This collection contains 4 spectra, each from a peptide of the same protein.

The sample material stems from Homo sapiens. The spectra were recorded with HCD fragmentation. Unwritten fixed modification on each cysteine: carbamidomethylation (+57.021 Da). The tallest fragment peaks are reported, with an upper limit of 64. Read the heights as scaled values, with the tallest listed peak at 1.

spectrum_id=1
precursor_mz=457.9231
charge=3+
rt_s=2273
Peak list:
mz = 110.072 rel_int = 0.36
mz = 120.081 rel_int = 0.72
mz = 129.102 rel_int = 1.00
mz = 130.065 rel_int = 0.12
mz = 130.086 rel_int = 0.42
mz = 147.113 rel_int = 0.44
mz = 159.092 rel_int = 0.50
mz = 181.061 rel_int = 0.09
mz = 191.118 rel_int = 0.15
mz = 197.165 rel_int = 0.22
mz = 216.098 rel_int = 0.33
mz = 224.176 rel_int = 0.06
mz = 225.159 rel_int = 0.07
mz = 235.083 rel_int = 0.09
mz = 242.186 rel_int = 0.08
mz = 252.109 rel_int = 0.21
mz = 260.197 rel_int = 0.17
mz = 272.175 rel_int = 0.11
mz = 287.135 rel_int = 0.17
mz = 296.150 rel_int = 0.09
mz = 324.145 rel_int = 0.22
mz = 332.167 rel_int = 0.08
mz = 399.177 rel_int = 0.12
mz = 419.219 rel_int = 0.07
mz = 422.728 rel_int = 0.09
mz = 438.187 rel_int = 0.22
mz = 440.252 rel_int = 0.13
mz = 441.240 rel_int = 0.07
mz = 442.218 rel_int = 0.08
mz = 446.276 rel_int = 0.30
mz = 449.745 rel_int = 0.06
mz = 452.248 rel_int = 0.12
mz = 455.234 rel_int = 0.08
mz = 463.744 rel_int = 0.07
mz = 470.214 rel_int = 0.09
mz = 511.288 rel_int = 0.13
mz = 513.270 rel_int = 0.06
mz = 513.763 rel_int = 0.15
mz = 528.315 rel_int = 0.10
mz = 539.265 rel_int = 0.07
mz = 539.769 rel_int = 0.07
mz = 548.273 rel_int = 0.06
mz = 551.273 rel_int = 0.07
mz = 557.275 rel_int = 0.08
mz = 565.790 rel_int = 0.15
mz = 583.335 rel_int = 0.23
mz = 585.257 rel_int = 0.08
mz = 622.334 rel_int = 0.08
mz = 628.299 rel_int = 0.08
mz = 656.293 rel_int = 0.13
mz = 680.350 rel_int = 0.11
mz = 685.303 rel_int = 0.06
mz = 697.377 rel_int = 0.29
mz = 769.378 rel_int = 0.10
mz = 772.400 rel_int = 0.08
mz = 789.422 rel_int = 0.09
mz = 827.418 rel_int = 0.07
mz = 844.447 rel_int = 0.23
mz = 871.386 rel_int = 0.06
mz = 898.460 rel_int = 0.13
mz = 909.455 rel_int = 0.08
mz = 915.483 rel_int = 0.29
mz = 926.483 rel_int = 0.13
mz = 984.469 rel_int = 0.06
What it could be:
* KLSQAFNHWLK	firm, 99%
Ions assigned: [(147.113, "y1"), (260.197, "y2"), (446.276, "y3"), (583.335, "y4"), (697.377, "y5"), (844.447, "y6"), (422.728, "y6(2+)"), (915.483, "y7"), (565.790, "y9(2+)"), (622.334, "y10(2+)"), (242.186, "b2"), (528.315, "b5"), (789.422, "b7"), (926.483, "b8"), (463.744, "b8(2+)"), (129.102, "y1-H2O"), (130.086, "y1-NH3"), (680.350, "y5-NH3"), (827.418, "y6-NH3"), (898.460, "y7-NH3"), (513.763, "y8-NH3(2+)"), (557.275, "y9-NH3(2+)"), (224.176, "b2-H2O"), (225.159, "b2-NH3"), (440.252, "b4-NH3"), (511.288, "b5-NH3"), (772.400, "b7-NH3"), (909.455, "b8-NH3"), (455.234, "b8-NH3(2+)"), (548.273, "b9-NH3(2+)"), (452.248, "precursor-NH3(3+)"), (216.098, "internal SQ"), (252.109, "internal NH"), (287.135, "internal SQA"), (296.150, "internal HW-CO"), (324.145, "internal HW"), (399.177, "internal FNH"), (438.187, "internal NHW"), (470.214, "internal AFNH"), (551.273, "internal NHWL"), (585.257, "internal FNHW"), (110.072, "imm. H"), (120.081, "imm. F"), (159.092, "imm. W")]

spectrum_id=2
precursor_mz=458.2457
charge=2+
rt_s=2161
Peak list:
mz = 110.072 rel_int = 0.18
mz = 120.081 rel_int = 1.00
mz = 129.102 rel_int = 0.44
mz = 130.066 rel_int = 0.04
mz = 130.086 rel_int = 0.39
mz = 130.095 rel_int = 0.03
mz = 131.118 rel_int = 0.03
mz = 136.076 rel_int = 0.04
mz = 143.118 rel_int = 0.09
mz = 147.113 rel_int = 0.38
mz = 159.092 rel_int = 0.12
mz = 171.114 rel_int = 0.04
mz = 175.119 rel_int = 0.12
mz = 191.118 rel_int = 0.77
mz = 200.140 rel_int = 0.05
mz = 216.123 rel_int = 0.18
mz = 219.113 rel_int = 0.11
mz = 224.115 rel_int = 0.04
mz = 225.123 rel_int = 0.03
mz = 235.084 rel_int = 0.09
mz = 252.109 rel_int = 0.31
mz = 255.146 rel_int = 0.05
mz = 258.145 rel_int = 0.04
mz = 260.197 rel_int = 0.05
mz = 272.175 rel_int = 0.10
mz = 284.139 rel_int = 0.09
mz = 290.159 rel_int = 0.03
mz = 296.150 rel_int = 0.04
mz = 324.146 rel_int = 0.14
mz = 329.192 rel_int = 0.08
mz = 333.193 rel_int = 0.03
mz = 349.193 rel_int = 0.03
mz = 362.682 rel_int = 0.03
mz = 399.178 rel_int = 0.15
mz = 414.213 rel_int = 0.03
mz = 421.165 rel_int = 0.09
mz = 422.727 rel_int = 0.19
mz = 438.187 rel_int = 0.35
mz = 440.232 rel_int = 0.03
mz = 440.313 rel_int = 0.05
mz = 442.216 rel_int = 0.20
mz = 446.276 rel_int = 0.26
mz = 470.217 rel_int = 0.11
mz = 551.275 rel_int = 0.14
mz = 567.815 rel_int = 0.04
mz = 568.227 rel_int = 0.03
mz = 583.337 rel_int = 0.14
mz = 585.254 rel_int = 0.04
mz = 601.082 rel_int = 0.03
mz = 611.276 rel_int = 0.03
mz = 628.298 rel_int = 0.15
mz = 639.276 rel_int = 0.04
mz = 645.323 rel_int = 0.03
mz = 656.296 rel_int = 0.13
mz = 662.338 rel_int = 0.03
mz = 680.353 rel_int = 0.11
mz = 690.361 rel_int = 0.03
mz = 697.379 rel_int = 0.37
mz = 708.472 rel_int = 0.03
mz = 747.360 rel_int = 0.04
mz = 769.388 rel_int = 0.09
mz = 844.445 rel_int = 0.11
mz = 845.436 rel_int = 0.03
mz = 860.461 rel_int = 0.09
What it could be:
* AFNHWLK	firm, 99%
Ions assigned: [(147.113, "y1"), (260.197, "y2"), (446.276, "y3"), (583.337, "y4"), (697.379, "y5"), (349.193, "y5(2+)"), (844.445, "y6"), (422.727, "y6(2+)"), (219.113, "b2"), (470.217, "b4"), (656.296, "b5"), (769.388, "b6"), (129.102, "y1-H2O"), (130.086, "y1-NH3"), (680.353, "y5-NH3"), (414.213, "y6-NH3(2+)"), (639.276, "b5-NH3"), (191.118, "a2"), (628.298, "a5"), (224.115, "internal NH-CO"), (252.109, "internal NH"), (296.150, "internal HW-CO"), (324.146, "internal HW"), (399.178, "internal FNH"), (438.187, "internal NHW"), (551.275, "internal NHWL"), (585.254, "internal FNHW"), (110.072, "imm. H"), (120.081, "imm. F"), (159.092, "imm. W")]

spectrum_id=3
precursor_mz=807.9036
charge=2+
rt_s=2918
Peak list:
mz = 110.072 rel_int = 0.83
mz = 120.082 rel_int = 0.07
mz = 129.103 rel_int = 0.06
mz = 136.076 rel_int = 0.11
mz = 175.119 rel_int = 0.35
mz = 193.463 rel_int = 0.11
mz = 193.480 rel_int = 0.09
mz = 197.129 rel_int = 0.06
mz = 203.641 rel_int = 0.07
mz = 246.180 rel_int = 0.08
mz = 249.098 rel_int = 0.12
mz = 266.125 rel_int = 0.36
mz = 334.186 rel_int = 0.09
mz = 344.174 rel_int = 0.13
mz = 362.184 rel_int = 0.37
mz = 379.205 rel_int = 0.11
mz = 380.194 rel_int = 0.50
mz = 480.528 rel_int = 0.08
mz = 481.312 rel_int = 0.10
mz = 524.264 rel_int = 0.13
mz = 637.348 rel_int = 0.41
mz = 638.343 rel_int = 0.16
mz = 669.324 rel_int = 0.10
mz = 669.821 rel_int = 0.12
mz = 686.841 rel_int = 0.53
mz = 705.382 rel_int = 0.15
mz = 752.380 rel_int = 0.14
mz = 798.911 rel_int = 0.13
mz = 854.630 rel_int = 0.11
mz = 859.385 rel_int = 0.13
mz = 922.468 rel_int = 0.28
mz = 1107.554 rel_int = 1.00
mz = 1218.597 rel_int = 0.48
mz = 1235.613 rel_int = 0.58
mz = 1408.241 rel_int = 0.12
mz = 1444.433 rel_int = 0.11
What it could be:
* ELHQGQGLDIYWR	firm, 99%
Ions assigned: [(175.119, "y1"), (524.264, "y3"), (637.348, "y4"), (752.380, "y5"), (922.468, "y7"), (1107.554, "y9"), (1235.613, "y10"), (686.841, "y11(2+)"), (380.194, "b3"), (344.174, "y2-NH3"), (1218.597, "y10-NH3"), (362.184, "b3-H2O"), (798.911, "precursor-H2O(2+)"), (266.125, "internal HQ"), (110.072, "imm. H"), (136.076, "imm. Y")]

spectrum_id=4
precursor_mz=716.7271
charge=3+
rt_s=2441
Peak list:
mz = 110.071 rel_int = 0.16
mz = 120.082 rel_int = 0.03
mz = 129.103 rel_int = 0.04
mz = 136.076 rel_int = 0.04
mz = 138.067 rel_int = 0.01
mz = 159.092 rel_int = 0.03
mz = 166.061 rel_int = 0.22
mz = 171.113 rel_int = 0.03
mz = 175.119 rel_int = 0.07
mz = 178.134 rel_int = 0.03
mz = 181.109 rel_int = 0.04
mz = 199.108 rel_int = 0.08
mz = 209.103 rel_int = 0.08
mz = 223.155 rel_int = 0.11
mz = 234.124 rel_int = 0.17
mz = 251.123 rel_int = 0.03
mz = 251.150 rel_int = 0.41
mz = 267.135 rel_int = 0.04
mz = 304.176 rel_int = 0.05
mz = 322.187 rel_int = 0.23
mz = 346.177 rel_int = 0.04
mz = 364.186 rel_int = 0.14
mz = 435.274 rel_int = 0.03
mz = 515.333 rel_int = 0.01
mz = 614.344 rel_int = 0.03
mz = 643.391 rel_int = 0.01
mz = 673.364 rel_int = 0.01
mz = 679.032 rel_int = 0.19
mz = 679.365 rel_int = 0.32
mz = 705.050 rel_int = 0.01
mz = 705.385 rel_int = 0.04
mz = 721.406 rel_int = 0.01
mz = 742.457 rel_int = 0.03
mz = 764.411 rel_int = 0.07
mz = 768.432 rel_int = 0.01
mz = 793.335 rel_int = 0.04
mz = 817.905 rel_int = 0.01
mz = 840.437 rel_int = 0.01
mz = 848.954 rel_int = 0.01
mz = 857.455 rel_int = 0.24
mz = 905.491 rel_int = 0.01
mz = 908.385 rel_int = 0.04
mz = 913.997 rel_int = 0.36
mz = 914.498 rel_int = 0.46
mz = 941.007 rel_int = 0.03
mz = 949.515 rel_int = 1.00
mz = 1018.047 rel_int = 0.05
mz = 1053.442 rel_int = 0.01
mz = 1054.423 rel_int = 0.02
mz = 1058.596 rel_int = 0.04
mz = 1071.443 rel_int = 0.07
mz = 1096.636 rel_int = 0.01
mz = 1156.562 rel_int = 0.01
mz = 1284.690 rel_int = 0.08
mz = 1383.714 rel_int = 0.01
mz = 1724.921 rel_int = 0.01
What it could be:
* IHAIWSRPESTQVQNILR	firm, 99%
Ions assigned: [(175.119, "y1"), (515.333, "y4"), (643.391, "y5"), (742.457, "y6"), (1058.596, "y9"), (1284.690, "y11"), (764.411, "y13(2+)"), (857.455, "y14(2+)"), (913.997, "y15(2+)"), (949.515, "y16(2+)"), (1018.047, "y17(2+)"), (679.032, "y17(3+)"), (251.150, "b2"), (322.187, "b3"), (435.274, "b4"), (905.491, "y15-NH3(2+)"), (941.007, "y16-NH3(2+)"), (304.176, "b3-H2O"), (223.155, "a2"), (181.109, "internal HA-CO"), (209.103, "internal HA"), (110.071, "imm. H"), (159.092, "imm. W"), (679.365, "y17(3+) M+1"), (914.498, "y15(2+) M+1")]

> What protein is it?
Geranylgeranyl pyrophosphate synthase (GGPS1, O95749).

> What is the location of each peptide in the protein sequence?
KLSQAFNHWLK (30-40), AFNHWLK (34-40), ELHQGQGLDIYWR (121-133), IHAIWSRPESTQVQNILR (218-235).

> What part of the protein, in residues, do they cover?
The sequence coverage is 42 of 300 residues, equal to 14%.